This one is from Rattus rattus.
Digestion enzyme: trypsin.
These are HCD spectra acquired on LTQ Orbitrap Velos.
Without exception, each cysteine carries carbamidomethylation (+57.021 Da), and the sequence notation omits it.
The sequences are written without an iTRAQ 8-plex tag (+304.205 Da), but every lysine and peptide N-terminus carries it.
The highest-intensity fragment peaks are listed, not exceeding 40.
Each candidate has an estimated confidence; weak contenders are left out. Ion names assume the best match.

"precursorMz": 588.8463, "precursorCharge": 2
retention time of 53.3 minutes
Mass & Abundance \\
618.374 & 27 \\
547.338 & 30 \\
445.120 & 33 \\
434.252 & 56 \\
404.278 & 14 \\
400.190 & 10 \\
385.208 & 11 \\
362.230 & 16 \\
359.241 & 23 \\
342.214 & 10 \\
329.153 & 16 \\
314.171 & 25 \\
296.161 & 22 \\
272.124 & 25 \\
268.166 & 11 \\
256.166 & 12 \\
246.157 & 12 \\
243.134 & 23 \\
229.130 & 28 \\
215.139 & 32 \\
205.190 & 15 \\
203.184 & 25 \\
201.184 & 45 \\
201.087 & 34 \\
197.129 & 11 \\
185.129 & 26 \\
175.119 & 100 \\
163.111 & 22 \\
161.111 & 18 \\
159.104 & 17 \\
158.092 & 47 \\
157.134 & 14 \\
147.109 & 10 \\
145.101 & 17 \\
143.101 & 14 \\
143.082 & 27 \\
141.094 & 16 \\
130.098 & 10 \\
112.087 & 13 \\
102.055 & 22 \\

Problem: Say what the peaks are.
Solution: 175.119 (y1 +R); 246.157 (y2 +A); 359.241 (y3 +L); 434.252 (b1 +E); 547.338 (b2 +L); 618.374 (b3 +A); 158.092 (y1-NH3); 229.130 (y2-NH3); 342.214 (y3-NH3); 256.166 (int. LAA); 272.124 (int. AAE); 296.161 (int. AEL-H2O); 314.171 (int. AEL); 385.208 (int. LAAE); 102.055 (imm E); 112.087 (imm R-NH3)

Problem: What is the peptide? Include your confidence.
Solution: ELAAELAR [0.95]

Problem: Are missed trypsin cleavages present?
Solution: Zero.

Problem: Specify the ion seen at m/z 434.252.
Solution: The peak at m/z 434.252 is b1: the first residue (E), charge 1+.